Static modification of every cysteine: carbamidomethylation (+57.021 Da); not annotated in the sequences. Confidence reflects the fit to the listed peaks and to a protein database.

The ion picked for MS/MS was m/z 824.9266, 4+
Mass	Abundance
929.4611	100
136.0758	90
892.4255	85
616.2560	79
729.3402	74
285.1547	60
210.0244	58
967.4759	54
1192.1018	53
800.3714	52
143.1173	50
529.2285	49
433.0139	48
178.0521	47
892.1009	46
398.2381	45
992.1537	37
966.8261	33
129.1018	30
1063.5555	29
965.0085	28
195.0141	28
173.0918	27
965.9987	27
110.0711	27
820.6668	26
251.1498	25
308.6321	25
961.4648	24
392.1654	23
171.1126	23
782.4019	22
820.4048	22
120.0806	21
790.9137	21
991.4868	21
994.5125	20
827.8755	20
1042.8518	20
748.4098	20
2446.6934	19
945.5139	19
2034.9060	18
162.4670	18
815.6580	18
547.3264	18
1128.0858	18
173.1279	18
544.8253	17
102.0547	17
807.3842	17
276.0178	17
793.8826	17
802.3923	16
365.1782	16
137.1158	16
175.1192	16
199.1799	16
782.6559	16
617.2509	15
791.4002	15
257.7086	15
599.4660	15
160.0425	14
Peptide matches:
1. AVNILPN[Deamidated]RVVGSVGQHTGEPVEELALSHCGR, probability 40%
2. AVNILPNRVVGSVGQHTGEPVEELALSHCGR with an M+1 precursor, probability 30%
3. AVNILPNRVVGSVGQ[Deamidated]HTGEPVEELALSHCGR, probability 20%
Protein: WD repeat-containing protein 55 (WDR55, Q9H6Y2)
Peak identities for the first candidate:
102.0547 → immonium E
110.0711 → immonium H
143.1173 → a2+
171.1126 → b2+
175.1192 → y1+
285.1547 → b3+
308.6321 → y5++
365.1782 → y6++
392.1654 → y3+
398.2381 → b4+
529.2285 → y4+
616.2560 → y5+
729.3402 → y6+
800.3714 → y7+
820.4048 → precursor-H2O++++
820.6668 → precursor-NH3++++
827.8755 → y15++
929.4611 → y26+++
1042.8518 → y29+++
1063.5555 → b21++
1128.0858 → b22++

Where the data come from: Sample from Homo sapiens. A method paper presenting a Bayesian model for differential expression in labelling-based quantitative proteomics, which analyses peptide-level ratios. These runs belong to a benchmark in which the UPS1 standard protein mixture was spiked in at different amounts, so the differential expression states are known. The sample: material: UPS1 protein standard spike-in; dose: 600 fmol UPS1; method: Q Exactive shotgun LC-MS/MS. Proteins were proteolysed with trypsin. Fragmentation type: HCD.